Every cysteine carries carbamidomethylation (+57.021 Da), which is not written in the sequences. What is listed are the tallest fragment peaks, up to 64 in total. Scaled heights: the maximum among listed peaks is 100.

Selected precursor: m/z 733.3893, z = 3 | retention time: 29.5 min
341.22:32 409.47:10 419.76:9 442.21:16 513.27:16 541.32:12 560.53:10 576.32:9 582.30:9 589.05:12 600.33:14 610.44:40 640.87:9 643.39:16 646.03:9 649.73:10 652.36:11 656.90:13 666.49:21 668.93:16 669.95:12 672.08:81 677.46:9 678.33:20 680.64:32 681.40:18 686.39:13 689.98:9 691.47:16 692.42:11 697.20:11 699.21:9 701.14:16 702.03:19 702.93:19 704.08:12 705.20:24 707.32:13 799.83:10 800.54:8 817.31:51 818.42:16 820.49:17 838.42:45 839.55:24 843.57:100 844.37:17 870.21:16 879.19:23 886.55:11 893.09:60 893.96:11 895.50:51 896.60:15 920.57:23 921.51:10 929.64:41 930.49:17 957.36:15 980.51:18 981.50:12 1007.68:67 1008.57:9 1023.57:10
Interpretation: AITQVSKGTCEQGPSIVTPPK
Chance of being right: 99%
Chemical formula: C94H160N26O32S
Monoisotopic mass: 2197.1413 Da
Precursor error: +2.2 ppm
Bond coverage: 12 of 20
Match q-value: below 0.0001
Taxon: Homo sapiens
Fragment ions:
341.22	y3
442.21	y4
513.27	b5
541.32	y5
582.30	b6-H2O
600.33	b6
652.36	b12++
656.90	y12++
672.08	y19+++ or b13-H2O++
680.64	b13++
707.32	y13++
799.83	y15++
820.49	y8-H2O or b16-H2O++
838.42	y8
839.55	y8 M+1
843.57	y16++
879.19	b17++
886.55	b9
893.09	y17++
895.50	y9
896.60	y9 M+1
929.64	b18++
1007.68	y19++
1023.57	y10

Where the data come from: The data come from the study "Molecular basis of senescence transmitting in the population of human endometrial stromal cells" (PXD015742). Species of origin: Homo sapiens. Sample details: strain: endometrial stromal cells from menstrual blood; material: conditioned medium (secretome); treatment: sublethal H2O2 oxidative stress (senescent); time: 7 days after oxidative stress; medium: serum-free DMEM/F12, 16 h conditioning. Proteins were cut into peptides with trypsin. Source instrument: LTQ Orbitrap Velos. Expect fragment mass errors of up to 0.5 m/z.